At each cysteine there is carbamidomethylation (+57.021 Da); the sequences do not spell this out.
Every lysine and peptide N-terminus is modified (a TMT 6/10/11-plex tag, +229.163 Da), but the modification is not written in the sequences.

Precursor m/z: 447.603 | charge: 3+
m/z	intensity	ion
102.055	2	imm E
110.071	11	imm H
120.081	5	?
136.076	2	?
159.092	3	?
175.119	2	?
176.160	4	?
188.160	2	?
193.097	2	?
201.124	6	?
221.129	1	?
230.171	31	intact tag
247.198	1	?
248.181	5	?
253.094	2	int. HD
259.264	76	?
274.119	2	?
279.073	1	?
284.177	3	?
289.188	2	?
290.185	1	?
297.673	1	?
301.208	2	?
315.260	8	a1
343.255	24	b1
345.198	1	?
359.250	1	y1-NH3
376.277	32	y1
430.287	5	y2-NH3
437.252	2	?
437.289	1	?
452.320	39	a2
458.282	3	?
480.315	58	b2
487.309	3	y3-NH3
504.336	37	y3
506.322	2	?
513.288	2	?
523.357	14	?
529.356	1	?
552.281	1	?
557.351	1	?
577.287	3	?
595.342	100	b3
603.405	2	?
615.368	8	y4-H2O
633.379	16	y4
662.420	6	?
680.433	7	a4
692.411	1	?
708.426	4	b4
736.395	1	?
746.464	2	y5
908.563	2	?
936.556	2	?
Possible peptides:
* LHDLEGAK (99%)
Formula: C54[13C]8H103N13[15N]2O17; Share of listed intensity explained: 70%; Bonds covered: 6 of 7; Organism: Bacillus subtilis; Precursor neutral mass: 1339.787 Da; Order not shown by the fragments: G6-A7

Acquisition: The sample comes from Bacillus subtilis PY79. Conditions of this sample: strain: PY79; material: mature spores; extract: high pH reversed-phase peptide fraction; fraction: 3. The proteins had been digested by trypsin. The mass spectrometer was Orbitrap Fusion.